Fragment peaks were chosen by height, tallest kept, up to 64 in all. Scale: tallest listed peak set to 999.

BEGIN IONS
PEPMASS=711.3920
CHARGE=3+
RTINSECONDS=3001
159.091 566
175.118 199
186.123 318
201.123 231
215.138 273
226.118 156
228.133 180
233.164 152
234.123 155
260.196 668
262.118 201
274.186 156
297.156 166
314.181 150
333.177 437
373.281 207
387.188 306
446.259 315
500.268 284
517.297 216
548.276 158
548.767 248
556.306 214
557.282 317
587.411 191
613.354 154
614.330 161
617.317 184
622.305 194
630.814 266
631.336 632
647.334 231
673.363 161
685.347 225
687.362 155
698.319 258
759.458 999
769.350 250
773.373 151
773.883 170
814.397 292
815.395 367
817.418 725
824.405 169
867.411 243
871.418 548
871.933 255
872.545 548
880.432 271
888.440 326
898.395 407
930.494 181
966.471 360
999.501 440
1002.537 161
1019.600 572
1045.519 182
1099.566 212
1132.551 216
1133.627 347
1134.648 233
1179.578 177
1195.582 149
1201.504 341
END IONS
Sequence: KGQLEEEGKDFLGNTLIIK
Confidence: 99%
Formula: C95H158N24O31 | Theoretical neutral mass: 2131.1525 Da | Error: +0.8 ppm | Explained intensity: 29% | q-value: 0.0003 | Order not shown by the fragments: L4-E5, D10-N14, T15-L16, I18-K19
Labelled peaks: {"260.196": "y2+ +IK", "373.281": "y3+ +I", "587.411": "y5+ +TL", "1002.537": "y18++", "186.123": "b2+ +KG", "314.181": "b3+ +Q", "556.306": "b5+ +LE", "685.347": "b6+ +E", "814.397": "b7+ +E", "871.418": "b8+ +G", "999.501": "b9+ +K", "500.268": "b9++", "773.373": "b14++", "880.432": "b16++ +TL", "297.156": "b3-NH3+", "548.767": "b10-H2O++", "622.305": "b11-H2O++", "815.395": "b15-NH3++", "871.933": "b16-NH3++"}

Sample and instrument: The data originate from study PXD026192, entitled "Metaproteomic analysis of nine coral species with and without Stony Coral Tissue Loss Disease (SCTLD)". The sample: organism: Dichocoenia stokesii; material: coral nubbin (tissue with skeleton). The proteins were cleaved with trypsin. Instrument: Orbitrap Fusion Lumos.